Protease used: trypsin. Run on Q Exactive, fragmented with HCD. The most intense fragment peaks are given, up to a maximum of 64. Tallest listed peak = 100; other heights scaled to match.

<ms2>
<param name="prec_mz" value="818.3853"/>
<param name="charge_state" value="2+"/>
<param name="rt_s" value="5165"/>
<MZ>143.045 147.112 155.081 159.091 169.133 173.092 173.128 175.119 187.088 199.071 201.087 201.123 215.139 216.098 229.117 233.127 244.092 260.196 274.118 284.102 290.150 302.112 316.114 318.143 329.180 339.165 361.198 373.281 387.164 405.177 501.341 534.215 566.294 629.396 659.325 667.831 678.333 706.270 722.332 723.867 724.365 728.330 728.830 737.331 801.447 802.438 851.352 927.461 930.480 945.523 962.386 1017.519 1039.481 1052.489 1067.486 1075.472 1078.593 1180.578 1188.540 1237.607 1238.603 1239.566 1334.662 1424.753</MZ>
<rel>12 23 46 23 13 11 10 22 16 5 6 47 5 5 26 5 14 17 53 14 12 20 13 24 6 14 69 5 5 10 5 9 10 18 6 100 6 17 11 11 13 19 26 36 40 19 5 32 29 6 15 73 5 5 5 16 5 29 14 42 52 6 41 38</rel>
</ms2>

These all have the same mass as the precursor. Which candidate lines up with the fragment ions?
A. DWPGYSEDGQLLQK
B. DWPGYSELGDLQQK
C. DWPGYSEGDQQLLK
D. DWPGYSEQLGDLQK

Select C (DWPGYSEGDQQLLK).

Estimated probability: 99%
Assignments: 147.112 y1+ | 155.081 internal PG | 159.091 Imm-W | 216.098 internal DQ-CO | 244.092 internal DQ | 260.196 y2+ | 274.118 a2+ | 284.102 b2-H2O+ | 302.112 b2+ | 318.143 internal PGY | 373.281 y3+ | 405.177 internal PGYS | 501.341 y4+ | 534.215 internal PGYSE | 629.396 y5+ | 659.325 y12-NH3++ | 667.831 y12++ | 706.270 b6+ | 801.447 y7+ | 930.480 y8+ | 1017.519 y9+ | 1180.578 y10+ | 1237.607 y11+ | 1238.603 y11+ iso1 | 1334.662 y12+